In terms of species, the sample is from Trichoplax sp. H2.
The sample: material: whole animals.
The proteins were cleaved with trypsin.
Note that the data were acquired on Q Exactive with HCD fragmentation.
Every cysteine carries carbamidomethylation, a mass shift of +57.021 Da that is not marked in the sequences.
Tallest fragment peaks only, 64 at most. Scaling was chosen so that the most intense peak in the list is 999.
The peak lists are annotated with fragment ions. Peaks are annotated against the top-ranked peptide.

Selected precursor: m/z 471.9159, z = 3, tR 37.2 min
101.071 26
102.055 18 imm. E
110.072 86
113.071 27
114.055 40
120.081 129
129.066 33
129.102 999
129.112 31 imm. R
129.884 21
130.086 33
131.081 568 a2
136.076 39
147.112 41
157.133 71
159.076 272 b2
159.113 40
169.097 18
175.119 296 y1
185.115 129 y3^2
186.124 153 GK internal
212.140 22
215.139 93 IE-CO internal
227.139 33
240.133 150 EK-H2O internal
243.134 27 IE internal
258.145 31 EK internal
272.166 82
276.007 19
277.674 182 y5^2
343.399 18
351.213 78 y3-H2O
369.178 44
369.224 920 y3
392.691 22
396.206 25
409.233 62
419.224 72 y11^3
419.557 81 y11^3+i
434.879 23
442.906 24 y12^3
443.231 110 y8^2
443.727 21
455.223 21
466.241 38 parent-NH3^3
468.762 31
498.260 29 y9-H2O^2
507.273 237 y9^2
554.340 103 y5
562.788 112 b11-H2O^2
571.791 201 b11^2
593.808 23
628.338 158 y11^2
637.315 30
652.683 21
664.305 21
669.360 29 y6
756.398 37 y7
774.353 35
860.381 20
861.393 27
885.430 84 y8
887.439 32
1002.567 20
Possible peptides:
1. SAIEKESDGKPPR | 0.99
Modifications: none | Formula: C59H100N18O22 | Calculated mass: 1412.7260 Da | Bonds covered: 10 of 12 | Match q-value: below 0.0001 | Source protein: Enoyl-CoA hydratase domain-containing protein 3, mitochondrial (TRIADDRAFT_27938, B3S2A5) | Position in protein: 42-54 | Precursor neutral mass: 1412.726 Da | Residues whose order the peaks leave open: I3-E4, G9-K10